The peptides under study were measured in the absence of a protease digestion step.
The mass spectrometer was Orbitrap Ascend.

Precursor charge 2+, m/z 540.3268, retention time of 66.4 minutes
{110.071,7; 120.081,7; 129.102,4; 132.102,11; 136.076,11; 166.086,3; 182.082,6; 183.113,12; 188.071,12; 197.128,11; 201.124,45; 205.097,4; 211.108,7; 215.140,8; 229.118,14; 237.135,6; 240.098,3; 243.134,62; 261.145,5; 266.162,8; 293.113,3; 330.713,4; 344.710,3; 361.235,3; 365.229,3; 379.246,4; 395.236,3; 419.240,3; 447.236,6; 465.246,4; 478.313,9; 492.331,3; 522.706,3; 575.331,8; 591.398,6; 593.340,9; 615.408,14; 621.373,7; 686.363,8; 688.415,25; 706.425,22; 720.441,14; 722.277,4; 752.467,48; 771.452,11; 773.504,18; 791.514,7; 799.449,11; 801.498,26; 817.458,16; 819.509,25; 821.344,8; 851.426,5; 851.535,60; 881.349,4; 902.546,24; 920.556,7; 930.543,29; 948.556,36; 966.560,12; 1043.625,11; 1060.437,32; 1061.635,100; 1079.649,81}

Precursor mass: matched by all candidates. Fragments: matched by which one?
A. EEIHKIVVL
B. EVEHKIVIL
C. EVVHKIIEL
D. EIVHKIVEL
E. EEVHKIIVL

The answer is C, EVVHKIIEL.

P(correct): 99%
What each peak is:
132.102 → y1
261.145 → y2
615.408 → y5
752.467 → y6
851.535 → y7
229.118 → b2
465.246 → b4
593.340 → b5
706.425 → b6
819.509 → b7
948.556 → b8
243.134 → y2-H2O
211.108 → b2-H2O
447.236 → b4-H2O
575.331 → b5-H2O
688.415 → b6-H2O
344.710 → b6-H2O²⁺
801.498 → b7-H2O
930.543 → b8-H2O
201.124 → a2
791.514 → a7
920.556 → a8
1079.649 → prec
237.135 → int(VH)
266.162 → int(HK)
365.229 → int(VHK)
379.246 → int(HKI)
478.313 → int(VHKI)
492.331 → int(HKII)
110.071 → imm. H